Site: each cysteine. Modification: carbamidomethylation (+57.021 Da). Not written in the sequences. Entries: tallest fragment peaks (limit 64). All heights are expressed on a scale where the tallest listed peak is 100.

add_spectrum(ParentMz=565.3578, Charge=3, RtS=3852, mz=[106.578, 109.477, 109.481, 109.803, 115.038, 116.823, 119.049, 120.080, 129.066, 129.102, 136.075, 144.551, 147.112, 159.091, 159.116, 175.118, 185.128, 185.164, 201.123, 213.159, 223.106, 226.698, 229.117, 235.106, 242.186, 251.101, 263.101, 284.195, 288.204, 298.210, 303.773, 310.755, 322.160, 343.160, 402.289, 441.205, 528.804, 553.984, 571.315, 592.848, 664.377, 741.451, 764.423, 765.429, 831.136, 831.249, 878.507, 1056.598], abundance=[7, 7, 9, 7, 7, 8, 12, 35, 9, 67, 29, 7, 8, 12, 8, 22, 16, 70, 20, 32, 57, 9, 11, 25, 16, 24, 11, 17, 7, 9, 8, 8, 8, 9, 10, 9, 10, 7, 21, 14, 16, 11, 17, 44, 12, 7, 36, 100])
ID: IVAILKPGETILSAIR (prob. 90%)
Modifications: none
Elemental formula: C78H140N20O21
Calculated mass: 1693.0502 Da
Mass error: +0.8 ppm
Matched intensity: 31%
Backbone bonds with an ion: 6 of 15
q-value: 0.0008
Residues the ladder does not order: I1-V2, P7-A14
Fragment ions: {"y1": 175.12, "a2": 185.16, "b2": 213.16, "b3": 284.20, "y2": 288.20, "int AIL": 298.21, "y10^2": 528.80, "y11^2": 592.85, "y14^2": 741.45, "y10": 1056.60}

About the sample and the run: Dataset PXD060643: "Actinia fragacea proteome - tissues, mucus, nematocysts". In terms of species, the sample is from Actinia fragacea. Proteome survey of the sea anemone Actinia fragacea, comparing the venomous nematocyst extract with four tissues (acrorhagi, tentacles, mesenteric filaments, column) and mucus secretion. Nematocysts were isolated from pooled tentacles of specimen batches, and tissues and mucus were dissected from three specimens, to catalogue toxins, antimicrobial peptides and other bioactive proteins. Recorded for this sample: extract: SDT buffer protein extract, trypsin digest. The peptides come from proteins digested with trypsin. The mass spectrometer used for acquisition was Q Exactive HF.